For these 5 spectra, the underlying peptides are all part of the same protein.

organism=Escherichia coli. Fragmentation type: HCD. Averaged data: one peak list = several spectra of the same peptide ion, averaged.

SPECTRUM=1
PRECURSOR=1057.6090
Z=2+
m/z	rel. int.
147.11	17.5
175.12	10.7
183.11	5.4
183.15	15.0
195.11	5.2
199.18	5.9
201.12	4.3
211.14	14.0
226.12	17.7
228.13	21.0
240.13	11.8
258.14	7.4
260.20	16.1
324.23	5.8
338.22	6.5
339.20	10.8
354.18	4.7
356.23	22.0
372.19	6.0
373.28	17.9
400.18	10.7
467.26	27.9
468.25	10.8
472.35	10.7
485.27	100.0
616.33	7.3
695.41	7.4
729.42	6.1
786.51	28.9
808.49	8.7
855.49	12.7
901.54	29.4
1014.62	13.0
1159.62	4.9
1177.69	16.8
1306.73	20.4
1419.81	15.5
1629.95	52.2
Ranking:
- LNKEPIIEYLN[+0.9840]SNIVLLK (very likely)
Marked peaks: 147.11 is y1 | 260.20 is y2 | 373.28 is y3 | 472.35 is y4 | 786.51 is y7 | 901.54 is y8 | 1014.62 is y9 | 1177.69 is y10 | 1306.73 is y11 | 1419.81 is y12 | 1629.95 is y14 | 228.13 is b2 | 356.23 is b3 | 485.27 is b4 | 695.41 is b6 | 808.49 is b7 | 338.22 is b3-18 | 339.20 is b3-17 | 467.26 is b4-18 | 183.15 is int PI-28 | 211.14 is int PI | 240.13 is int KE-18 | 258.14 is int KE | 324.23 is int PII | 354.18 is int NKE-18 | 372.19 is int NKE | 616.33 is int PIIEY | 729.42 is int PIIEYL

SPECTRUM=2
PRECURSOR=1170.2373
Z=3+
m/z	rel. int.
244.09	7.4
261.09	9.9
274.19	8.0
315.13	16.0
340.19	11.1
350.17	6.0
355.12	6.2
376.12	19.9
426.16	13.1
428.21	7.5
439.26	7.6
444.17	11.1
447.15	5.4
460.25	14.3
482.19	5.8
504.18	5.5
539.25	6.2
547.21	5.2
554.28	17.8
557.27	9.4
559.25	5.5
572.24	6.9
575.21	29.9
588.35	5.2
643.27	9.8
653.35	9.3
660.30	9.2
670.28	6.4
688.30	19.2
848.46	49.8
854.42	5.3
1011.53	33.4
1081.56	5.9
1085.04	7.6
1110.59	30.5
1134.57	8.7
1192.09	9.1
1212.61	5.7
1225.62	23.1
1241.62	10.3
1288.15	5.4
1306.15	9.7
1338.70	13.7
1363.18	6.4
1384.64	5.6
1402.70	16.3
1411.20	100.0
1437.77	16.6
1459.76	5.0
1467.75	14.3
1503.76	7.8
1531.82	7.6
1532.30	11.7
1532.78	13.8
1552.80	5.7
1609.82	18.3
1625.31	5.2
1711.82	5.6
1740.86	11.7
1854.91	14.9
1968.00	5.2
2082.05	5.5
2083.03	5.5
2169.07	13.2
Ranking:
- MEDAGALPIEVDVSNLNMGDVIDVYPYKGEVR (near certain)
Marked peaks: 274.19 is y2 | 460.25 is y4 | 588.35 is y5 | 848.46 is y7 | 1011.53 is y8 | 1110.59 is y9 | 1225.62 is y10 | 1338.70 is y11 | 1437.77 is y12 | 1552.80 is y13 | 1609.82 is y14 | 1740.86 is y15 | 1854.91 is y16 | 1968.00 is y17 | 2082.05 is y18 | 2169.07 is y19 | 1085.04 is y19^2+ | 1134.57 is y20^2+ | 1192.09 is y21^2+ | 1306.15 is y23^2+ | 1411.20 is y25^2+ | 1467.75 is y26^2+ | 261.09 is b2 | 376.12 is b3 | 447.15 is b4 | 504.18 is b5 | 575.21 is b6 | 688.30 is b7 | 1402.70 is y25-17^2+ | 670.28 is b7-18 | 547.21 is a6 | 660.30 is a7 | 244.09 is int DAG | 315.13 is int DAGA | 340.19 is int PIE | 439.26 is int PIEV | 554.28 is int PIEVD | 653.35 is int PIEVDV | 2083.03 is y18 iso1

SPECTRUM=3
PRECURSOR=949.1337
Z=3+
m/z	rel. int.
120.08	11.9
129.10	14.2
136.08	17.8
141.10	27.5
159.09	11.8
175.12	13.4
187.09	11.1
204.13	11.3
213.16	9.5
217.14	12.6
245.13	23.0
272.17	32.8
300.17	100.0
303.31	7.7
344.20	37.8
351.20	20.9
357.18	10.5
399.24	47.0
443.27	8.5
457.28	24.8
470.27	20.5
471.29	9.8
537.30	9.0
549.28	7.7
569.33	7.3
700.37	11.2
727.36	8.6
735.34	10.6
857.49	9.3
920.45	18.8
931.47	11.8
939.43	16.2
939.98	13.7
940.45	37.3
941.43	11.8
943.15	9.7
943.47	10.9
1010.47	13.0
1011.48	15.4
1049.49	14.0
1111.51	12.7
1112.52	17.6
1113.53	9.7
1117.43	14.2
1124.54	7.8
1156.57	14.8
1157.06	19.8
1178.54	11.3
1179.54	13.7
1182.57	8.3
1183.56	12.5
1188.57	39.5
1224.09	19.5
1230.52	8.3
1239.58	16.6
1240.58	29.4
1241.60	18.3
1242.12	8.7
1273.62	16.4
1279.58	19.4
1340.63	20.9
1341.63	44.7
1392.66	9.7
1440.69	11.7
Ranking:
- LWVAPPTRM[+15.9949]DAAQLTEEGYYSVFGK (near certain)
Marked peaks: 204.13 is y2 | 351.20 is y3 | 537.30 is y5 | 700.37 is y6 | 920.45 is y8 | 1049.49 is y9 | 1178.54 is y10 | 1279.58 is y11 | 1392.66 is y12 | 1188.57 is y21^2+ | 1224.09 is y22^2+ | 1273.62 is y23^2+ | 300.17 is b2 | 399.24 is b3 | 470.27 is b4 | 727.36 is b13^2+ | 129.10 is y1-18 | 1156.57 is y21-64^2+ | 1179.54 is y21-18^2+ | 1241.60 is y23-64^2+ | 1239.58 is b22-17^2+ | 1341.63 is b24-17^2+ | 272.17 is a2 | 943.47 is p-17^3+ | 120.08 is imm F | 136.08 is imm Y | 159.09 is imm W | 1157.06 is y21-64^2+ iso1 | 1242.12 is y23-64^2+ iso1

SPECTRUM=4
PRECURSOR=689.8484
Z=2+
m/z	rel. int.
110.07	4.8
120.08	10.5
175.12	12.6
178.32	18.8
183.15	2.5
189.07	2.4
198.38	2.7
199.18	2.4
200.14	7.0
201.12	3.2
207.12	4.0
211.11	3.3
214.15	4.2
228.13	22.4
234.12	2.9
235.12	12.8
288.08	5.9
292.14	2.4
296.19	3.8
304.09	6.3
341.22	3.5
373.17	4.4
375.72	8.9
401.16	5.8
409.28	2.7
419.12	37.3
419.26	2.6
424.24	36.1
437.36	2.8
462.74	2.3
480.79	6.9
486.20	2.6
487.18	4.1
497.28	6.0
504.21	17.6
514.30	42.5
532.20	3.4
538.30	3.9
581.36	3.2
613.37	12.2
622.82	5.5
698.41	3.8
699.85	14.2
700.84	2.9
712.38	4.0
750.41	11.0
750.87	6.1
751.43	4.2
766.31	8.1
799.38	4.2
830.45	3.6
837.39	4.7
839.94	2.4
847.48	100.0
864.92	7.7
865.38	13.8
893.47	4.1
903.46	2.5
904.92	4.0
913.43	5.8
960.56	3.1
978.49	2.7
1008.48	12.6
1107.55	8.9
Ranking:
- MGDDIPHVPNKR (near certain)
Marked peaks: 175.12 is y1 | 514.30 is y4 | 613.37 is y5 | 375.72 is y6^2+ | 847.48 is y7 | 424.24 is y7^2+ | 960.56 is y8 | 480.79 is y8^2+ | 538.30 is y9^2+ | 189.07 is b2 | 304.09 is b3 | 419.12 is b4 | 532.20 is b5 | 766.31 is b7 | 865.38 is b8 | 497.28 is y4-17 | 830.45 is y7-17 | 504.21 is a5 | 837.39 is a8 | 207.12 is int PH-28 | 235.12 is int PH | 288.08 is int GDD | 401.16 is int GDDI | 110.07 is imm H

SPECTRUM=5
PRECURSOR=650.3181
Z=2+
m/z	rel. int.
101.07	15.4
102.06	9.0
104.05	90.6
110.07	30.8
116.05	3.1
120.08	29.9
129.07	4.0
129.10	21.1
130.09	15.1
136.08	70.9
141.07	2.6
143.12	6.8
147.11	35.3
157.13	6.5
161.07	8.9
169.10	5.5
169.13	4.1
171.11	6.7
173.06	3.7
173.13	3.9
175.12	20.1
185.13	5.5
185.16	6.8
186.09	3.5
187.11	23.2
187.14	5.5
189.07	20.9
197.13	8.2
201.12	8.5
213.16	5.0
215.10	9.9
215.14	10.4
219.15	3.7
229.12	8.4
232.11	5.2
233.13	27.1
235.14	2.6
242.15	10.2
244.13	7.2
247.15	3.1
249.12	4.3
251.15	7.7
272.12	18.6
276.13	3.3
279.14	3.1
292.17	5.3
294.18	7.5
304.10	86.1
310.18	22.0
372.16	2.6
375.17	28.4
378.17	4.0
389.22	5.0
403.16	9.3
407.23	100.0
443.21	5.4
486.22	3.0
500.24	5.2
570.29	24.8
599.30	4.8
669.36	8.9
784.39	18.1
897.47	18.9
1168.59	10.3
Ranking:
- MGDVIDVYPYK (near certain)
Marked peaks: 147.11 is y1 | 310.18 is y2 | 407.23 is y3 | 570.29 is y4 | 669.36 is y5 | 784.39 is y6 | 897.47 is y7 | 1168.59 is y10 | 189.07 is b2 | 304.10 is b3 | 403.16 is b4 | 129.10 is y1-18 | 130.09 is y1-17 | 292.17 is y2-18 | 389.22 is y3-18 | 161.07 is a2 | 375.17 is a4 | 173.06 is int GD | 185.16 is int VI-28 | 187.11 is int DV-28 | 201.12 is int ID-28 | 213.16 is int VI | 215.10 is int DV | 229.12 is int ID | 272.12 is int GDV | 378.17 is int DVY | 443.21 is int DVID | 104.05 is imm M | 136.08 is imm Y

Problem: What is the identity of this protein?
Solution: Aconitate hydratase B (acnB, P36683).

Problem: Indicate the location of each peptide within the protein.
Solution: MGDDIPHVPNKR (257-268), MEDAGALPIEVDVSNLNMGDVIDVYPYKGEVR (286-317), MGDVIDVYPYK (303-313), LNKEPIIEYLNSNIVLLK (611-628), LWVAPPTRMDAAQLTEEGYYSVFGK (735-759).

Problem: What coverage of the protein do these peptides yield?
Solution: They cover 87 of 865 residues (10%).